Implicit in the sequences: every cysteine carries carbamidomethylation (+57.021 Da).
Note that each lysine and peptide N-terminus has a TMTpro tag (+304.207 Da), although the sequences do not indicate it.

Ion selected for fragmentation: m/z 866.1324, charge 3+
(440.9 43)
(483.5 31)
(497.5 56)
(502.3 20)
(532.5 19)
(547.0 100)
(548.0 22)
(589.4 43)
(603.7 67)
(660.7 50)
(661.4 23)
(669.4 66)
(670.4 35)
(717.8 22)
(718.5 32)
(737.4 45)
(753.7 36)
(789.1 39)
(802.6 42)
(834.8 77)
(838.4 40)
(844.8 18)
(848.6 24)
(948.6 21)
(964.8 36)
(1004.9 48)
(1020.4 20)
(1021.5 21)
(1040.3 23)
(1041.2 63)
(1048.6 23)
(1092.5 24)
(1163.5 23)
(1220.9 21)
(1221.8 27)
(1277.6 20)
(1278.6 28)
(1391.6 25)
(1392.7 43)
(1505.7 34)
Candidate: VAGHPNIVINN[+0.9840]AAGNFISPTER (65%); else VAGHPNIVIN[+0.9840]NAAGNFISPTER (15%)
The doubt is over which residue is modified.
Taxon: Homo sapiens
Neutral mass: 2595.375 Da
Labelled peaks (first sequence):
- 502.3: y4
- 589.4: y5
- 1020.4: y9
- 1277.6: y12
- 1391.6: y13
- 802.6: y15++
- 964.8: y18++
- 532.5: b3
- 669.4: b4
- 440.9: b6++
- 497.5: b7++
- 1092.5: b8
- 547.0: b8++
- 603.7: b9++
- 660.7: b10++
- 717.8: b11++
- 1505.7: b12
- 753.7: b12++
- 789.1: b13++
- 1004.9: b17++
- 670.4: b4 13C

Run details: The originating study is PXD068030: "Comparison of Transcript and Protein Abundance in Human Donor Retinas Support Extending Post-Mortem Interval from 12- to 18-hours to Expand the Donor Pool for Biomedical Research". The sample originates from Homo sapiens. enzyme=trypsin. Instrument used: Orbitrap Eclipse. Fragmentation used: CID. The fragment scans are low resolution (about ±0.5 m/z).